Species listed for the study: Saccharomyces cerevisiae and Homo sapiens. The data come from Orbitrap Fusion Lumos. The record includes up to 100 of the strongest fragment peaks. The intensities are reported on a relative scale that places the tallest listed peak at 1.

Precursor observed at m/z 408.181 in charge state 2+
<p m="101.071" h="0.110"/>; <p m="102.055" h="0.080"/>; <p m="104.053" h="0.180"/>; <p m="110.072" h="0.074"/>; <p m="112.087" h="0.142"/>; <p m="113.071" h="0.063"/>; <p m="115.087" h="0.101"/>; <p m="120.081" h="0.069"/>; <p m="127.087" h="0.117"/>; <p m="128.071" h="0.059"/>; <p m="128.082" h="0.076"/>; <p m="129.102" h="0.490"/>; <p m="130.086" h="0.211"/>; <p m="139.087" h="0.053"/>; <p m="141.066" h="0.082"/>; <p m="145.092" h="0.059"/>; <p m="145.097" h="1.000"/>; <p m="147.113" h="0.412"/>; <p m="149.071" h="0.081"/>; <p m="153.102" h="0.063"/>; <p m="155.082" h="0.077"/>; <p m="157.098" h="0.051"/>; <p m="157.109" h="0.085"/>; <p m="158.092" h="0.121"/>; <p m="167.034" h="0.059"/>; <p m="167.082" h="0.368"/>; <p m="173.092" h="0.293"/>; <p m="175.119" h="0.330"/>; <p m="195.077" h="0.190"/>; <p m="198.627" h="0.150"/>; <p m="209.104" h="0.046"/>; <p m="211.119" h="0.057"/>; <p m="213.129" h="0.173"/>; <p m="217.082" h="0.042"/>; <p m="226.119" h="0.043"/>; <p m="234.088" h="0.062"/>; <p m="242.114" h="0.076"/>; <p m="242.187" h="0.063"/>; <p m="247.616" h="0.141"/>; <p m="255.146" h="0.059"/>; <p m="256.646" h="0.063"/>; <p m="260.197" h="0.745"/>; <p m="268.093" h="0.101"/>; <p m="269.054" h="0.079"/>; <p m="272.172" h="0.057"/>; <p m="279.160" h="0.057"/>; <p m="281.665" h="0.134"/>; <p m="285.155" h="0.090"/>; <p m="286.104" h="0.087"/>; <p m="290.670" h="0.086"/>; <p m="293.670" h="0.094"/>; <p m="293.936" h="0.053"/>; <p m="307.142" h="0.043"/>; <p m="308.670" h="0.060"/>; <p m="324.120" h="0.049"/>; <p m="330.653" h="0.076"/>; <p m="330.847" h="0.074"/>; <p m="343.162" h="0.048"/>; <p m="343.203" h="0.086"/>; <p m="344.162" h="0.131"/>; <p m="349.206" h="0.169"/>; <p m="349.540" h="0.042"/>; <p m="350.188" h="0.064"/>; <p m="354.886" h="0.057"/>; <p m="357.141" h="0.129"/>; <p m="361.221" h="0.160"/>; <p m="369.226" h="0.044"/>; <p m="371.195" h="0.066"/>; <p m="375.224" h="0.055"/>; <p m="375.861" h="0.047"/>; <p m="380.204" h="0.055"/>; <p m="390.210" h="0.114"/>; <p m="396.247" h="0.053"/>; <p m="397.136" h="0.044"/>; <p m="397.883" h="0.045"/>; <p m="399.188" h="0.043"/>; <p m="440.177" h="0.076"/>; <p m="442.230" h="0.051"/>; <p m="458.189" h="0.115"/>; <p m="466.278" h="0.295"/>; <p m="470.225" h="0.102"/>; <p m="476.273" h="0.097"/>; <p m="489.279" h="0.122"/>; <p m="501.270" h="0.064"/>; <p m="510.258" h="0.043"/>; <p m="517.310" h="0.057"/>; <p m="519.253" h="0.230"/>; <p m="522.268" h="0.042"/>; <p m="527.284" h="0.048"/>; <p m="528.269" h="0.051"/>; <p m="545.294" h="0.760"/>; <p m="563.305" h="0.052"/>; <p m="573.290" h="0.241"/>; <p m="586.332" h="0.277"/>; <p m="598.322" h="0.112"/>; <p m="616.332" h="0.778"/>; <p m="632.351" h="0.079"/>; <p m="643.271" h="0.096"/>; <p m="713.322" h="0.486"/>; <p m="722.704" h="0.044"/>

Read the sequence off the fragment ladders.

The neutral mass is 814.347 Da for the 2+ precursor at m/z 408.181.

y ladder (C-terminus first), start = water + proton (19.018):
y1 147.113: +128.095 = K
y2 260.197: +113.084 = L/I
y3 375.224: +115.027 = D
y4 476.273: +101.049 = T
y5 643.271: +166.998 = S(+79.97)
Last y -> MH+ (whole peptide): 172.08 = a gap that could be A + T

The steps fix (172.08 Da)S(ph)TDLK, where a mass stands for residues that they leave open. L stands for leucine or isoleucine, which have the same mass.

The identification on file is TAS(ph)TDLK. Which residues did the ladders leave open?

The gap of 172.08 is TA, calculated 172.085.
The peptide's calculated mass is 814.347 Da.

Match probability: 0.98
Annotated peaks: [(129.102, "y1-H2O+"), (130.086, "y1-NH3+"), (145.097, "a2+"), (147.113, "y1+"), (155.082, "b2-H2O+"), (173.092, "b2+"), (242.114, "b3-H3PO4+"), (242.187, "y2-H2O+"), (260.197, "y2+"), (308.670, "y6-H3PO4++"), (343.162, "b4-H3PO4+"), (375.224, "y3+"), (458.189, "b5-H3PO4+"), (476.273, "y4+"), (545.294, "y5-H3PO4+"), (616.332, "y6-H3PO4+"), (643.271, "y5+")]